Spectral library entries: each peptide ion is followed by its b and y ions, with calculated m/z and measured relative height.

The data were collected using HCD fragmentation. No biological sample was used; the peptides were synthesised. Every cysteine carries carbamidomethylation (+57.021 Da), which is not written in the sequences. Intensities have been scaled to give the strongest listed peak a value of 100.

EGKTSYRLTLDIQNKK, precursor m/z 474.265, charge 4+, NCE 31
peak 147.11 31 (y1)
peak 187.07 2 (b2)
peak 259.16 6 (y4 2+)
peak 275.21 17 (y2)
peak 315.17 4 (b3)
peak 315.70 100 (y5 2+)
peak 373.21 6 (y6 2+)
peak 389.25 46 (y3)
peak 416.21 4 (b4)
peak 429.76 4 (y7 2+)
peak 464.61 2 (y11 3+)
peak 480.28 4 (y8 2+)
peak 493.62 7 (y12 3+)
peak 517.31 56 (y4)
peak 518.77 11 (b9 2+)
peak 527.30 15 (y13 3+)
peak 570.00 6 (y14 3+)
peak 575.32 7 (b10 2+)
peak 583.32 28 (b15 3+)
peak 589.00 6 (y15 3+)
peak 630.39 13 (y5)
peak 632.83 56 (b11 2+)
peak 689.37 6 (b12 2+)
peak 696.40 4 (y11 2+)
peak 739.92 4 (y12 2+)
peak 745.42 11 (y6)
peak 790.44 7 (y13 2+)
peak 1264.65 2 (b11)

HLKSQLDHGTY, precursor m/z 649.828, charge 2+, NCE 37
peak 182.08 20 (y1)
peak 251.15 100 (b2)
peak 283.13 4 (y2)
peak 477.21 24 (y4)
peak 480.26 9 (b8 2+)
peak 508.77 13 (b9 2+)
peak 559.29 8 (b10 2+)
peak 592.24 9 (y5)
peak 705.32 4 (y6)
peak 822.45 24 (b7)
peak 920.41 13 (y8)
peak 1048.51 29 (y9)
peak 1161.59 8 (y10)

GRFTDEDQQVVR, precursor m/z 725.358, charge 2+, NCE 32
peak 175.12 55 (y1)
peak 214.13 18 (b2)
peak 274.19 12 (y2)
peak 361.20 4 (b3)
peak 373.26 8 (y3)
peak 411.17 4 (b7 2+)
peak 462.25 5 (b4)
peak 475.20 12 (b8 2+)
peak 501.31 9 (y4)
peak 539.23 9 (b9 2+)
peak 577.27 72 (b5)
peak 588.77 3 (b10 2+)
peak 618.80 2 (y10 2+)
peak 629.37 100 (y5)
peak 696.85 2 (y11 2+)
peak 706.32 14 (b6)
peak 744.40 23 (y6)
peak 821.34 88 (b7)
peak 873.44 70 (y7)
peak 949.40 17 (b8)
peak 988.47 27 (y8)
peak 1077.46 21 (b9)
peak 1089.52 29 (y9)
peak 1176.53 17 (b10)
peak 1236.59 34 (y10)
peak 1275.60 14 (b11)

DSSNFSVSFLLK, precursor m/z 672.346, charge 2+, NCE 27
peak 147.11 18 (y1)
peak 203.07 25 (b2)
peak 260.20 19 (y2)
peak 373.28 13 (y3)
peak 404.14 13 (b4)
peak 520.35 7 (y4)
peak 551.21 23 (b5)
peak 607.38 65 (y5)
peak 706.45 39 (y6)
peak 737.31 5 (b7)
peak 793.48 100 (y7)
peak 940.55 63 (y8)
peak 1054.59 22 (y9)
peak 1084.49 3 (b10)
peak 1141.63 13 (y10)

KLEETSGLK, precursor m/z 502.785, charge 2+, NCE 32
peak 147.11 25 (y1)
peak 242.19 9 (b2)
peak 260.20 5 (y2)
peak 317.22 9 (y3)
peak 371.23 4 (b3)
peak 404.25 11 (y4)
peak 505.30 19 (y5)
peak 634.34 21 (y6)
peak 745.37 20 (b7)
peak 763.38 93 (y7)
peak 858.46 15 (b8)
peak 876.47 100 (y8)

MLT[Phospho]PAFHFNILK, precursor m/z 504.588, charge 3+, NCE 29
peak 147.11 35 (y1)
peak 245.13 23 (b2)
peak 260.20 22 (y2)
peak 386.23 12 (y6 2+)
peak 426.15 16 (b3)
peak 459.76 23 (y7 2+)
peak 487.32 11 (y4)
peak 495.28 10 (y8 2+)
peak 543.81 100 (y9 2+)
peak 634.39 28 (y5)
peak 771.45 20 (y6)
peak 918.52 34 (y7)
peak 989.56 18 (y8)
peak 1086.61 21 (y9)

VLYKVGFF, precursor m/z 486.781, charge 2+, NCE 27
peak 166.09 10 (y1)
peak 213.16 29 (b2)
peak 313.15 3 (y2)
peak 380.71 1 (y6 2+)
peak 437.25 3 (y7 2+)
peak 469.24 6 (y4)
peak 504.32 3 (b4)
peak 597.34 11 (y5)
peak 660.41 1 (b6)
peak 760.40 100 (y6)
peak 807.48 4 (b7)
peak 873.49 20 (y7)

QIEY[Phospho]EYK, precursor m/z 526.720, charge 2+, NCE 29
peak 147.11 36 (y1)
peak 242.15 3 (b2)
peak 310.18 53 (y2)
peak 406.15 15 (y5 2+)
peak 439.22 14 (y3)
peak 462.69 4 (y6 2+)
peak 682.25 53 (y4)
peak 811.29 100 (y5)
peak 906.33 4 (b6)
peak 924.38 11 (y6)

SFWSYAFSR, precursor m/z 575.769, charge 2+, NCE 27
peak 175.12 4 (y1)
peak 235.11 30 (b2)
peak 262.15 8 (y2)
peak 409.22 15 (y3)
peak 421.19 10 (b3)
peak 458.72 18 (y7 2+)
peak 480.26 33 (y4)
peak 508.22 6 (b4)
peak 532.25 1 (y8 2+)
peak 643.32 49 (y5)
peak 730.35 100 (y6)
peak 916.43 96 (y7)

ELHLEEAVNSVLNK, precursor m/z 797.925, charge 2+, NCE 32
peak 147.11 15 (y1)
peak 261.16 48 (y2)
peak 374.24 36 (y3)
peak 380.19 100 (b3)
peak 411.70 1 (b7 2+)
peak 461.24 2 (b8 2+)
peak 473.31 8 (y4)
peak 493.28 21 (b4)
peak 518.26 5 (b9 2+)
peak 560.34 9 (y5)
peak 561.77 8 (b10 2+)
peak 611.31 2 (b11 2+)
peak 622.32 16 (b5)
peak 667.85 4 (b12 2+)
peak 674.38 16 (y6)
peak 676.86 52 (y12 2+)
peak 751.36 14 (b6)
peak 773.45 8 (y7)
peak 822.40 24 (b7)
peak 844.49 13 (y8)
peak 921.47 18 (b8)
peak 973.53 17 (y9)
peak 1035.51 7 (b9)
peak 1102.57 39 (y10)
peak 1122.54 11 (b10)
peak 1215.66 30 (y11)
peak 1221.61 4 (b11)
peak 1334.70 4 (b12)
peak 1352.72 3 (y12)

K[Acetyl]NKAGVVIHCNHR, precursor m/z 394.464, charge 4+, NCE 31
peak 175.12 21 (y1)
peak 285.16 15 (b2)
peak 293.63 6 (y4 2+)
peak 312.18 5 (y2)
peak 362.16 100 (y5 2+)
peak 413.25 6 (b3)
peak 418.70 42 (y6 2+)
peak 426.22 19 (y3)
peak 468.24 23 (y7 2+)
peak 484.29 6 (b4)
peak 541.31 22 (b5)
peak 546.28 21 (y9 2+)
peak 581.80 5 (y10 2+)
peak 586.25 76 (y4)
peak 723.31 51 (y5)
peak 739.45 5 (b7)
peak 836.39 17 (y6)

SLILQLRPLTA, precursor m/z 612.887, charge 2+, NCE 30
peak 191.10 16 (y2)
peak 201.12 31 (b2)
peak 314.21 24 (b3)
peak 399.75 3 (y7 2+)
peak 401.24 22 (y4)
peak 412.77 3 (b7 2+)
peak 427.29 9 (b4)
peak 456.29 7 (y8 2+)
peak 461.30 2 (b8 2+)
peak 512.83 3 (y9 2+)
peak 555.35 4 (b5)
peak 557.34 35 (y5)
peak 568.36 2 (b10 2+)
peak 668.43 2 (b6)
peak 670.42 64 (y6)
peak 798.48 100 (y7)
peak 824.54 29 (b7)
peak 911.57 88 (y8)
peak 1024.65 21 (y9)
peak 1034.67 10 (b9)